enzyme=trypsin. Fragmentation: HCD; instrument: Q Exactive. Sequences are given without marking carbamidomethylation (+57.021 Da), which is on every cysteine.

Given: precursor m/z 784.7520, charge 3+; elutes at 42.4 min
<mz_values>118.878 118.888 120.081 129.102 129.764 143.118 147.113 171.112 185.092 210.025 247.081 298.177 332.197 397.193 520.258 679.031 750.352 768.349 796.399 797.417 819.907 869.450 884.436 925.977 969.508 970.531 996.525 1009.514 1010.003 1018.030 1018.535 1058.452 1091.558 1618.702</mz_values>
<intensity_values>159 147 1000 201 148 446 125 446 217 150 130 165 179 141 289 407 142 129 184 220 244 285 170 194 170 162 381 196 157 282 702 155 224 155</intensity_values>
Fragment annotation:
- immonium F, 120.081
- y1-H2O, 129.102
- a2, 143.118
- y1, 147.113
- b2, 171.112
- int. PS, 185.092
- int. PSI, 298.177
- y3, 332.197
- y5, 520.258
- y7, 750.352
- y15^2+, 819.907
- y16^2+, 869.450
- y18^2+, 969.508
- y19-NH3^2+, 1009.514
- y19^2+, 1018.030
- y20^2+, 1091.558
Possible peptides:
  AVFPSIVGR[+0.9840]PRHQGVMVGMGQK (prob. 0.50)
  AVFPSIVGRPRHQ[+0.9840]GVMVGMGQK (prob. 0.20)
  AVFPSIVGRPR[+0.9840]HQGVMVGMGQK (prob. 0.20)
Positional isomers that this scan does not fully resolve.
Observed mass: 2351.234 Da